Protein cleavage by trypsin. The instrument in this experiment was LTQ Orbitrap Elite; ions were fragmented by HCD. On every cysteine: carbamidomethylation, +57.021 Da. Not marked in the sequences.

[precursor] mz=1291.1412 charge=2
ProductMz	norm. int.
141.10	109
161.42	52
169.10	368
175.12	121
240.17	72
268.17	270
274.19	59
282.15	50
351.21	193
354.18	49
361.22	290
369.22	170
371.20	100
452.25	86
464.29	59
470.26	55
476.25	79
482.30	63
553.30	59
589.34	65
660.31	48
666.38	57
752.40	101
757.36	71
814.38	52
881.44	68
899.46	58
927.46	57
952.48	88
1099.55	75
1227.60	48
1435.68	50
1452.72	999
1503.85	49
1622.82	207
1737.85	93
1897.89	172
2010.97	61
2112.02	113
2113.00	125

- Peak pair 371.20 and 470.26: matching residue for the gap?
  A gap of 99.06 fits valine (V), residue mass 99.07.

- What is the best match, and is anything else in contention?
  TTPAVTLCDGLPQQFAEYLDSVR (0.99)

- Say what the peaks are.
  175.12 -> y1 | 274.19 -> y2 | 361.22 -> y3 | 476.25 -> y4 | 752.40 -> y6 | 881.44 -> y7 | 952.48 -> y8 | 1099.55 -> y9 | 1227.60 -> y10 | 1452.72 -> y12 | 1622.82 -> y14 | 1737.85 -> y15 | 1897.89 -> y16 | 2010.97 -> y17 | 2112.02 -> y18 | 371.20 -> b4 | 470.26 -> b5 | 1435.68 -> y12-NH3 | 282.15 -> b3-H2O | 452.25 -> b5-H2O | 553.30 -> b6-H2O | 666.38 -> b7-H2O | 141.10 -> internal-PA-CO | 169.10 -> internal-PA | 268.17 -> internal-PAV | 354.18 -> internal-PQQ | 369.22 -> internal-TPAV | 482.30 -> internal-PAVTL